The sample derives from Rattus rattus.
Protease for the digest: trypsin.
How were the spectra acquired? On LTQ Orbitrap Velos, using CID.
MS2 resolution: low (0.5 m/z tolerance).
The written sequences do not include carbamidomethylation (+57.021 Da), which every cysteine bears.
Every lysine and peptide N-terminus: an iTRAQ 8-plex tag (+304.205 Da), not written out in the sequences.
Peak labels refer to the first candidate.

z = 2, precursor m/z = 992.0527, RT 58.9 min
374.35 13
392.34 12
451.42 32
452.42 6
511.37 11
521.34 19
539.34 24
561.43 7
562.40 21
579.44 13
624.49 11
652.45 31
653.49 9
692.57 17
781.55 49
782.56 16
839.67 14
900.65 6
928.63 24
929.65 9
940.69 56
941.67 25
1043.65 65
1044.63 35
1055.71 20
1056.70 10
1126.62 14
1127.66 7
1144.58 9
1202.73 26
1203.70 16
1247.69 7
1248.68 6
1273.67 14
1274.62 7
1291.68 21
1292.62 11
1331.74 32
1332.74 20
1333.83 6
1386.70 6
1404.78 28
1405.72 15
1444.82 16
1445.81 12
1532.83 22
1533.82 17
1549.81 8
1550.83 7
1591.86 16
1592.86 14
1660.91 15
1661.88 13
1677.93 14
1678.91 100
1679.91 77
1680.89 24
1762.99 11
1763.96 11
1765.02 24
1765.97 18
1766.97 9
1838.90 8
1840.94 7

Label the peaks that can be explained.
451.42 y1, 579.44 y2, 692.57 y3, 839.67 y4, 940.69 y5, 1055.71 y6, 1202.73 y7, 1331.74 y8, 1444.82 y9, 1591.86 y10, 392.34 b1, 539.34 b2, 652.45 b3, 781.55 b4, 928.63 b5, 1043.65 b6, 1144.58 b7, 1291.68 b8, 1404.78 b9, 1532.83 b10, 561.43 y2-H2O, 562.40 y2-NH3, 521.34 b2-H2O, 1126.62 b7-H2O, 1273.67 b8-H2O, 1386.70 b9-H2O, 511.37 a2, 624.49 a3, 900.65 a5, 452.42 y1+i, 653.49 b3+i, 782.56 b4+i, 929.65 b5+i, 941.67 y5+i, 1044.63 b6+i, 1056.70 y6+i, 1203.70 y7+i, 1274.62 b8-H2O+i, 1292.62 b8+i, 1332.74 y8+i, 1405.72 b9+i, 1445.81 y9+i, 1533.82 b10+i, 1592.86 y10+i

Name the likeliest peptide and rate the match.
1) SFIEFDTFIQK (prob. 0.99)

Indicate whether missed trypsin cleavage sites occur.
No, none.

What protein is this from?
Vesicle-trafficking protein SEC22b (Sec22b, Q4KM74, Rattus norvegicus), residues 111 to 121.

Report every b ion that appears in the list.
b1, b2, b3, b4, b5, b6, b7, b8, b9 and b10.